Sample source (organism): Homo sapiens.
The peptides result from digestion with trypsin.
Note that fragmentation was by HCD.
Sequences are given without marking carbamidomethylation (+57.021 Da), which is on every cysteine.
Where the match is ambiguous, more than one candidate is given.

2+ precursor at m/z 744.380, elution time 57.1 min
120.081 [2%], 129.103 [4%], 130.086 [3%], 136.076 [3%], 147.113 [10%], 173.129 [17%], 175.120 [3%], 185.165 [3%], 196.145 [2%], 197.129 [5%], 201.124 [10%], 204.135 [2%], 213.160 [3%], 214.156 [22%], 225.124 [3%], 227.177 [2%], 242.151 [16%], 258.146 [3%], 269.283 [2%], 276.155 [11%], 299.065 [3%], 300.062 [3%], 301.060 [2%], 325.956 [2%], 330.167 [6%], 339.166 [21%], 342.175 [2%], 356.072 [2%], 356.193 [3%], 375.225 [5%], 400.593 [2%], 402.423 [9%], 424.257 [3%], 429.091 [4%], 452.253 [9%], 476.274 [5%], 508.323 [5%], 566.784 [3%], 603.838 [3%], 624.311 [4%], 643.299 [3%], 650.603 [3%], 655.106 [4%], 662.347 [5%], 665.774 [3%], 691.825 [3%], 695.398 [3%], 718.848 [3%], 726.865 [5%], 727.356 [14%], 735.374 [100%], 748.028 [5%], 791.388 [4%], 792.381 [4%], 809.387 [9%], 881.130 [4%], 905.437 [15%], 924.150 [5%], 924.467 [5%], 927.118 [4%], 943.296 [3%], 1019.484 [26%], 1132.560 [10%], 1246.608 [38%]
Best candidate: QINLNNEWTVEK
Certainty: high
Molecular formula: C65H102N18O22 | Calculated monoisotopic mass: 1486.7416 Da | Share of listed intensity explained: 72% | From protein: Volume-regulated anion channel subunit LRRC8B (LRRC8B, Q6P9F7) | Protein positions: 398-409 | Organism: Homo sapiens | Order not shown by the fragments: Q1-I2
Labelled peaks: 735.374 [precursor-H2O^2] | 1246.608 [y_10] | 1019.484 [y_8] | 214.156 [a_2] | 339.166 [b_3-NH3] | 173.129 [internal TV-CO] | 242.151 [b_2] | 905.437 [y_7] | 276.155 [y_2] | 201.124 [internal TV] | 147.113 [y_1] | 1132.560 [y_9] | 452.253 [b_4-NH3] | 809.387 [b_7-NH3] | 330.167 [internal TVE] | 662.347 [y_5] | 476.274 [y_4] | 375.225 [y_3] | 791.388 [y_6] | 129.103 [y_1-H2O] | 258.146 [y_2-H2O] | 566.784 [y_9^2] | 130.086 [y_1-NH3] | 225.124 [b_2-NH3] | 356.193 [b_3] | 342.175 [internal NLN]